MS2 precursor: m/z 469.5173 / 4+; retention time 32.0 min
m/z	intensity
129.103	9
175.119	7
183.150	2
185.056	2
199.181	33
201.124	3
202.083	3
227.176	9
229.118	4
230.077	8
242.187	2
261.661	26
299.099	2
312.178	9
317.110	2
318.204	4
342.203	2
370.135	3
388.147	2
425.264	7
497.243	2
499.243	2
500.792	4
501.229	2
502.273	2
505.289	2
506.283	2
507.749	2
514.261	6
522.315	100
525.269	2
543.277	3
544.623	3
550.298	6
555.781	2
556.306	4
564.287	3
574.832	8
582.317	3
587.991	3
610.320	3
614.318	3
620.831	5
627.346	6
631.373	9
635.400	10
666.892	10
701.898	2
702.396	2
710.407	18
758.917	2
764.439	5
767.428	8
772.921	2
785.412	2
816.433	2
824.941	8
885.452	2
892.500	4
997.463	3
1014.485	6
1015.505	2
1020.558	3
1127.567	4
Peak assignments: {"y1": 175.119, "y2": 312.178, "y3": 425.264, "y4": 522.315, "y4^2": 261.661, "y5": 635.400, "y5^2": 318.204, "y6": 764.439, "y7": 892.500, "y8": 1020.558, "y9^2": 574.832, "y10^2": 631.373, "y11^2": 666.892, "y12^2": 710.407, "y13^2": 767.428, "y14^2": 824.941, "y14^3": 550.298, "y15^3": 587.991, "b2": 227.176, "b3": 342.203, "b5": 543.277, "b6": 614.318, "b10^2": 556.306, "b11^2": 620.831, "y4-17": 505.289, "y8-17^2": 502.273, "y12-17^2": 701.898, "y13-17^2": 758.917, "y14-17^2": 816.433, "b5-18": 525.269, "a2": 199.181, "int(LD-28)": 201.124, "int(NS)": 202.083, "int(LD)": 229.118, "int(DN)": 230.077, "int(LK)": 242.187, "int(DNS-18)": 299.099, "int(DNS)": 317.110, "int(DNSA)": 388.147, "int(KQQE)": 514.261, "y12-17^2 13C": 702.396}
Sequence: LLDNSALKQQELPIHR
Confidence: almost certain, 99%
PTMs: none | Chemical formula: C82H139N25O25 | Calculated monoisotopic mass: 1874.0374 Da | Intensity explained: 83% | Order taken from the database: none

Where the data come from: Conditions of this sample: run type: standard. Fragmentation: HCD. Source: synthetic peptides.